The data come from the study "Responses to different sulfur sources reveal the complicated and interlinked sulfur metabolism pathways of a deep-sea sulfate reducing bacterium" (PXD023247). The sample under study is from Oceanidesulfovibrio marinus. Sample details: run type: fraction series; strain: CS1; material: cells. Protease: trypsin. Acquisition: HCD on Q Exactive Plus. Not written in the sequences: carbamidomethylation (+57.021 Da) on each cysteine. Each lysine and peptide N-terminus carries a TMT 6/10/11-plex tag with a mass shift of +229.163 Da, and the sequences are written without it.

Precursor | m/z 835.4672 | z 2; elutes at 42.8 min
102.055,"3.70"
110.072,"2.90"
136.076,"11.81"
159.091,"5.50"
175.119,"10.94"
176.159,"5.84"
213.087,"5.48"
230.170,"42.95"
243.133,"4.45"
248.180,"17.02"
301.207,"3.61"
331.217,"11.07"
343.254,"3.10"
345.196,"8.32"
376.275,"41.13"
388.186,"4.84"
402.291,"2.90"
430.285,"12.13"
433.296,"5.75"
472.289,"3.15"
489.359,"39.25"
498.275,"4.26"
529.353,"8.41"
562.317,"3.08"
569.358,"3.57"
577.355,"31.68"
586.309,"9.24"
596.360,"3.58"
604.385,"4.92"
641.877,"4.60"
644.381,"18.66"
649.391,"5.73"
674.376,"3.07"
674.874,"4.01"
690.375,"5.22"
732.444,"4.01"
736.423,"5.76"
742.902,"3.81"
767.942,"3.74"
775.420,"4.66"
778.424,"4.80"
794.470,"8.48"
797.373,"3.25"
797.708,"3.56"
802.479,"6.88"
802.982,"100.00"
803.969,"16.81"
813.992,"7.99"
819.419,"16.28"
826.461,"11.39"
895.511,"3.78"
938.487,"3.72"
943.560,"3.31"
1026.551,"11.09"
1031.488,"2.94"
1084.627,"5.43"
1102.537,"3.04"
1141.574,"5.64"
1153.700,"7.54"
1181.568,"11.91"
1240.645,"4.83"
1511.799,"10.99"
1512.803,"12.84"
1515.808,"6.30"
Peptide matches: {"TVVDMYQDLK": 0.99}
Modifications: only the fixed ones
Theoretical neutral mass: 1668.9162 Da
Explained intensity: 39%
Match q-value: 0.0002
Matched peaks:
136.076,imm(Y)
230.170,tag ion
331.217,b1
376.275,y1
402.291,a2
430.285,b2
489.359,y2
529.353,b3
604.385,y3
644.381,b4
732.444,y4
775.420,b5
826.461,prec-H2O²⁺
895.511,y5
938.487,b6
1026.551,y6
1141.574,y7
1181.568,b8
1240.645,y8